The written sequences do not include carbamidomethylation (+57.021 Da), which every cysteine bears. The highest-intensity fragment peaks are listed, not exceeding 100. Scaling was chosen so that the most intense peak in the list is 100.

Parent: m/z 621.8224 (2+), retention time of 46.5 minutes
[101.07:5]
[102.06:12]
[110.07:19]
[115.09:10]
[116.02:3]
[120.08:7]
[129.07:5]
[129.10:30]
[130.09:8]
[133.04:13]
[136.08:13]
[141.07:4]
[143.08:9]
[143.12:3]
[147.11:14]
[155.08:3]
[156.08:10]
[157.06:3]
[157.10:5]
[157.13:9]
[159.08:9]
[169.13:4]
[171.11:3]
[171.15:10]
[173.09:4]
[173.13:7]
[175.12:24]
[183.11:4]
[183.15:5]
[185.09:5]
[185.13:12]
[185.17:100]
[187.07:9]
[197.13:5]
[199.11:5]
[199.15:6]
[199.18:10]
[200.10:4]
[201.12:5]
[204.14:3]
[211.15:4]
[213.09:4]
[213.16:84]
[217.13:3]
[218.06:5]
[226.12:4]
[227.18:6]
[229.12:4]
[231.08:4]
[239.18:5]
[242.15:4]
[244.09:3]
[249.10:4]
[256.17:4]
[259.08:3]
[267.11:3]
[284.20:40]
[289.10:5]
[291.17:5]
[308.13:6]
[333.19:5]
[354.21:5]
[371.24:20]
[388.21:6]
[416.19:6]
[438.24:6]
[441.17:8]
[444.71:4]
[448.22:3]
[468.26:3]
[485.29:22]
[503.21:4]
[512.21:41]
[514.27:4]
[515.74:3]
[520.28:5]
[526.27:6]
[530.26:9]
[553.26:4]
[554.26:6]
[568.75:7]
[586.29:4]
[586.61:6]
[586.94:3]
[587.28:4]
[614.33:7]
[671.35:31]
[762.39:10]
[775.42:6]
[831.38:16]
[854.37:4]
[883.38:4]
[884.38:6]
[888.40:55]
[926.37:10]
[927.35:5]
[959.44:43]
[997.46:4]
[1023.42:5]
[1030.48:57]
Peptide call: VLAAGCGQ(+0.98)NPVR (confident)
Mods: deamidation on Q8 | Monoisotopic mass: 1241.6187 Da | Backbone bonds with an ion: 9 of 11 | Protein: Acetyl-CoA acetyltransferase, cytosolic (ACAT2, Q9BWD1) | Location: 60-71 | Organism: Homo sapiens
Peak annotations: internal AG-28 (101.07), internal AA-28 (115.09), internal AG (129.07), imm C(cam) (133.04), internal AA (143.08), internal LA-28 (157.13), internal GQ(+0.98)-28 (159.08), internal PV-28 (169.13), y(1) (175.12), internal LA (185.13), a(2) (185.17), internal GQ(+0.98) (187.07), internal PV (197.13), internal AAG (200.10), b(2) (213.16), internal GC (218.06), internal Q(+0.98)N (244.09), internal LAA (256.17), b(3) (284.20), internal AGC (289.10), y(3)-17 (354.21), y(3) (371.24), y(7)^2 (416.19), y(8)^2 (444.71), y(4)-17 (468.26), y(4) (485.29), y(10)^2 (515.74), y(5) (614.33), y(6) (671.35), y(7) (831.38), y(8) (888.40), y(9) (959.44), y(10) (1030.48)

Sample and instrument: The origin of the sample is Homo sapiens. Sample details: method: Q Exactive, LC-MS/MS. The peptide ions were fragmented by HCD.